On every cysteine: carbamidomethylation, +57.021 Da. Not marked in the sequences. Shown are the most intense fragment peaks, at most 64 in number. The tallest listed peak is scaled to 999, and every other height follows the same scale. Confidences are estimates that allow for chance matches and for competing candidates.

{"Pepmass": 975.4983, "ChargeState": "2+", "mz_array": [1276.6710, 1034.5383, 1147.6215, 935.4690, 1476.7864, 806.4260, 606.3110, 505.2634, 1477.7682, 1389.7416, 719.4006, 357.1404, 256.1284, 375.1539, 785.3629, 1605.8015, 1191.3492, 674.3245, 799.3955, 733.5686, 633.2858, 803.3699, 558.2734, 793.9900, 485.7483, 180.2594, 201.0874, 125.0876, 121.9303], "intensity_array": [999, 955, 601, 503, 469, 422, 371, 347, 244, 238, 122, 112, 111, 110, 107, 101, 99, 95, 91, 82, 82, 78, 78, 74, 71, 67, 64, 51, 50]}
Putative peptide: VSSAESIEIVESLTTQEK - very strong
PTMs: none; Elemental formula: C82H140N20O34; Monoisotopic mass: 1948.9841 Da; Precursor mass error: -1.0 ppm; Share of listed intensity explained: 84%; Order not shown by the fragments: V1-A4, T15-K18
Peaks accounted for:
201.0874	int AE
256.1284	b3-H2O
375.1539	int SSAE
505.2634	y4
606.3110	y5
674.3245	b7
719.4006	y6
785.3629	b8-H2O
803.3699	b8
806.4260	y7
935.4690	y8
1034.5383	y9
1147.6215	y10
1276.6710	y11
1389.7416	y12
1476.7864	y13
1605.8015	y14

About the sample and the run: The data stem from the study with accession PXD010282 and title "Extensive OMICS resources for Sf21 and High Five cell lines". Organisms in this study: Spodoptera frugiperda and Trichoplusia ni. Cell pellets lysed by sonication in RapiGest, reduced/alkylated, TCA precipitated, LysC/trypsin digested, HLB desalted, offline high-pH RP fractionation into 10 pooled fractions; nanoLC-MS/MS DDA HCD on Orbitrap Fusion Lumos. Recorded for this sample: strain: High Five; material: cells; extract: tryptic peptides, high pH reversed-phase prefractionated; method: MaxQuant Andromeda peak list, HCD FTMS. Proteins were subjected to digestion with trypsin. Note that fragments of known charge are reported as if singly charged.